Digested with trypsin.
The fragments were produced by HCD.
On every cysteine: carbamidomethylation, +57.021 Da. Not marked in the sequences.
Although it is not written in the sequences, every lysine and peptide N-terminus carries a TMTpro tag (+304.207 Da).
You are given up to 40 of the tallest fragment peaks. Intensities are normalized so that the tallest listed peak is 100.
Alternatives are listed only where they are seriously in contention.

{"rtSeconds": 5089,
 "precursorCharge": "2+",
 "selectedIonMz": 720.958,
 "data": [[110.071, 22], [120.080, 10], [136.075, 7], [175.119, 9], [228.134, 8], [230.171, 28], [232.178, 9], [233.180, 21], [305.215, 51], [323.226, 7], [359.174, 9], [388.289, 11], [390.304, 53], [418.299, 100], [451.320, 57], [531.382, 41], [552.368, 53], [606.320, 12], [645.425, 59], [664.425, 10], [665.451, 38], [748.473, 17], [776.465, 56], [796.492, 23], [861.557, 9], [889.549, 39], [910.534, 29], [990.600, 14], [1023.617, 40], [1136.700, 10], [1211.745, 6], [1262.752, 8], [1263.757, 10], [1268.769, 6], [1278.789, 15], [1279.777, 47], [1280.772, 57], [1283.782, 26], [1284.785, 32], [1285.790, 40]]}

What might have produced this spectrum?
ILNMLTK (99%)

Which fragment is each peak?
451.320: y1, 552.368: y2, 665.451: y3, 796.492: y4, 910.534: y5, 1023.617: y6, 418.299: b1, 531.382: b2, 645.425: b3, 776.465: b4, 889.549: b5, 990.600: b6, 390.304: a1, 748.473: a4, 861.557: a5, 228.134: int(LN), 359.174: int(LNM), 305.215: whole tag

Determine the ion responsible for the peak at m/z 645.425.
m/z 645.425 is b3: the first 3 residues (ILN), charge 1+.

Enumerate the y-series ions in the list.
y1, y2, y3, y4, y5 and y6.